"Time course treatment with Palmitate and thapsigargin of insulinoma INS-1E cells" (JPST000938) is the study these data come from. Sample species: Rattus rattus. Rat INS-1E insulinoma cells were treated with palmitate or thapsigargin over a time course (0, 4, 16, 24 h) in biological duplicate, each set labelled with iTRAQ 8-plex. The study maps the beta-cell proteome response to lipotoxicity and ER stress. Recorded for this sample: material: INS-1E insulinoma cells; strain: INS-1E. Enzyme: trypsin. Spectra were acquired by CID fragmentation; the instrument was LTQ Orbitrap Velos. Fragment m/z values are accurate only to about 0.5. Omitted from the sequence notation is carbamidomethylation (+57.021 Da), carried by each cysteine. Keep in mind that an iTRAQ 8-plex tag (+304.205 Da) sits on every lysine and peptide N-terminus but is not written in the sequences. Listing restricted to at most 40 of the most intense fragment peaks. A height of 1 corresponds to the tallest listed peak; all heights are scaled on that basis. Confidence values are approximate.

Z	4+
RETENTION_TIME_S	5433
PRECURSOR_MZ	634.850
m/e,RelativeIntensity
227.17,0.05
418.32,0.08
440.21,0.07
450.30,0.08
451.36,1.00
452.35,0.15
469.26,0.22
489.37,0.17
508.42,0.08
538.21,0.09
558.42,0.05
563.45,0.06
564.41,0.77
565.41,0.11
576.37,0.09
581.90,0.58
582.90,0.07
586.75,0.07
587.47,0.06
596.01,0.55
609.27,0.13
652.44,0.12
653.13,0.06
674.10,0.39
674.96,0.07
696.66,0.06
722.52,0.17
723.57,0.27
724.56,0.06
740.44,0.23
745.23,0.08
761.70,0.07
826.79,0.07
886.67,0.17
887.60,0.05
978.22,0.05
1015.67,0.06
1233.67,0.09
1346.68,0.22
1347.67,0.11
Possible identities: {"LASFYEM[Oxidation]AIPEIESAIK": 0.99}
Chemical formula: C102[13C]14H186N24[15N]2O34S | Intensity explained: 79% | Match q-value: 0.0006 | From protein: Activating signal cointegrator 1 complex subunit 2 (Ascc2, A0A8I6ANY1) | Measured neutral mass: 2535.371 Da | Residues the ladder does not order: P10-E13, S14-A15
Annotated peaks:
- 418.32: b1
- 451.36: y1
- 452.35: y1 13C
- 489.37: b2
- 508.42: b6^2+
- 558.42: b3-H2O
- 564.41: y2
- 565.41: y2 13C
- 576.37: b3
- 581.90: b7^2+
- 596.01: y8^2+
- 652.44: y9^2+
- 674.10: b9^2+
- 722.52: y4
- 723.57: b4
- 724.56: b4 13C
- 761.70: y11^2+
- 886.67: b5
- 887.60: b5 13C
- 978.22: b15-H2O^2+
- 1015.67: b6
- 1233.67: b8
- 1346.68: b9
- 1347.67: b9 13C